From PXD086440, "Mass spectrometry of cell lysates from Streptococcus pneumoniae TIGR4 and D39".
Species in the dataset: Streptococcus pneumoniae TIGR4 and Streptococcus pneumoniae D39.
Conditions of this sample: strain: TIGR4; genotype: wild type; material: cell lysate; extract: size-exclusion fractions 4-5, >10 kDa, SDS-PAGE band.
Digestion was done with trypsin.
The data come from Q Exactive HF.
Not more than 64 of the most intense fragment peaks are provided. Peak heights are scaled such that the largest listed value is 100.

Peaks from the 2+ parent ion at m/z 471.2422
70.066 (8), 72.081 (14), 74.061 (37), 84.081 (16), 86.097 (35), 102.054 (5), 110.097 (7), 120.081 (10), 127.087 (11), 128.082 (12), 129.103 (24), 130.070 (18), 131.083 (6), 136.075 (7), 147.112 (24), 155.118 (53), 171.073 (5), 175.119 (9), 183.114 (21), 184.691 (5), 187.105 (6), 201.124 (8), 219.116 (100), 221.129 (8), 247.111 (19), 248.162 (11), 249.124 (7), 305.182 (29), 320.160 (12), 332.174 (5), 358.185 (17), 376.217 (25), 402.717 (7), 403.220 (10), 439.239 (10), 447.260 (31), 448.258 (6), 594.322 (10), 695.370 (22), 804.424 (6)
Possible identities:
- M[Oxidation]VTFAAGTK - confident
Modifications: oxidation on M1
Molecular formula: C41H68N10O13S
Monoisotopic mass: 940.4688 Da
Precursor error: +1.1 ppm
Protein's organism: Streptococcus pneumoniae
Stretches of unproven order: M1-V2
Peak assignments: imm(V) at 72.081; imm(T) at 74.061; imm(K-NH3) at 84.081; imm(F) at 120.081; y1-H2O at 129.103; y1 at 147.112; b2-CH4SO at 183.114; internal VT at 201.124; a2 at 219.116; internal TF-CO at 221.129; b2 at 247.111; y2 at 248.162; internal TF at 249.124; y3 at 305.182; a3 at 320.160; y4 at 376.217; precursor-CH4SO^2 at 439.239; y5 at 447.260; y6 at 594.322; y7 at 695.370